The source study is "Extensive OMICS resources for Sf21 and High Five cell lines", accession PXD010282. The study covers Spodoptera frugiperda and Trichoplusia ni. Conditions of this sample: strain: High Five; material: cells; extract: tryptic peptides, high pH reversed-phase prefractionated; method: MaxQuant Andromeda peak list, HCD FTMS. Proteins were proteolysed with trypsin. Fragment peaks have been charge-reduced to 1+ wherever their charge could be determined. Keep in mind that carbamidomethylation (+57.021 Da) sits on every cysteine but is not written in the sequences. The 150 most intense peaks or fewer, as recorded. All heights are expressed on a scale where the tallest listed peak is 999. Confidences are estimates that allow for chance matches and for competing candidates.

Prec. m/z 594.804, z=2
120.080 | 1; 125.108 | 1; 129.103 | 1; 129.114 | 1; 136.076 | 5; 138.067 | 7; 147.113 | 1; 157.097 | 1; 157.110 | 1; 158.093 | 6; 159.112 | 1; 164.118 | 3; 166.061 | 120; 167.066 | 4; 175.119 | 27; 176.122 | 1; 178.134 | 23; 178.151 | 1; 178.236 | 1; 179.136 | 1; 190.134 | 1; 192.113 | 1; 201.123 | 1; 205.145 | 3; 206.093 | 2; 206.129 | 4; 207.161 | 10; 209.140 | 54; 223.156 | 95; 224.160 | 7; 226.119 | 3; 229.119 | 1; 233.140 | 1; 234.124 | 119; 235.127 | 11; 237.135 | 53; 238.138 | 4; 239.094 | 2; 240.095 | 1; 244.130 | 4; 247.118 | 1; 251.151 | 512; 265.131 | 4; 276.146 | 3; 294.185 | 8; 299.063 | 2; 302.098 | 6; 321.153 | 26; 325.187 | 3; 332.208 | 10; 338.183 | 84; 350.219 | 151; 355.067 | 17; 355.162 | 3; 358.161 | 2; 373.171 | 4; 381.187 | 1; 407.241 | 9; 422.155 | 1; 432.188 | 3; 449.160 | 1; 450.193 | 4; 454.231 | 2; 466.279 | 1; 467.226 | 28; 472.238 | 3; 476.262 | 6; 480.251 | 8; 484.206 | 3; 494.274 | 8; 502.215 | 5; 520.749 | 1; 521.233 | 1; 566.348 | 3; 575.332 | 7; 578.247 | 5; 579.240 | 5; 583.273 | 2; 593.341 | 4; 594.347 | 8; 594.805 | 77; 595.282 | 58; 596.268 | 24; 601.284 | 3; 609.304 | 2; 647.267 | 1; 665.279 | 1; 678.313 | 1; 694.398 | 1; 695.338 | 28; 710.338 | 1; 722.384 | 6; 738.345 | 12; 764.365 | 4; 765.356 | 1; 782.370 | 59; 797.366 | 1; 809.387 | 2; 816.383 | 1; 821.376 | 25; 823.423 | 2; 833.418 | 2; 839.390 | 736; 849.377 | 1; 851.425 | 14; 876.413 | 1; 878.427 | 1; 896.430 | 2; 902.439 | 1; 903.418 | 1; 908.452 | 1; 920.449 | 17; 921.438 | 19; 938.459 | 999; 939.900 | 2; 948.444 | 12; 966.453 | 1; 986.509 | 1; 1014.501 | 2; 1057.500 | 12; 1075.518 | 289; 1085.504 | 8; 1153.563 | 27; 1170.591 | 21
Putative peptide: LHVGSVEEYR
Posterior probability: 0.99
Mods: none
Monoisotopic mass: 1187.5935 Da
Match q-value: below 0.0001
Measured neutral mass: 1187.593 Da
Order not fixed by the main ion series: V6-E7
Fragment assignments:
ion	m/z
y8	938.459
y7	839.390
b2	251.151
y9	1075.518
b3	350.219
a2	223.156
y2	338.183
precursor²⁺	594.805
y6	782.370
int HV-CO	209.140
int HV	237.135
y5	695.338
y3	467.226
y1	175.119
y2-NH3	321.153
y7-H2O	821.376
y8-NH3	921.438
y8-H2O	920.449
b8	851.425
y9-H2O	1057.500
b3-H2O	332.208
b4	407.241
b5	494.274
b6-H2O	575.332
a2+i	224.160
y1-NH3	158.093
b5-H2O	476.262
b7	722.384
y4-NH3	579.240
imm(Y)	136.076
int HV+i	238.138
int VGS	244.130
y6-H2O	764.365
int GSVE	373.171
int VGS-H2O	226.119
b8-H2O	833.418
int VEE	358.161
a5	466.279
int HVGS	381.187
int VG-CO	129.103
int EEY	422.155
y5-NH3	678.313
int VG	157.097
b2-H2O	233.140
int VE-CO	201.123
y1+i	176.122
y1-H2O	157.110
int VE	229.119
imm(R)	129.114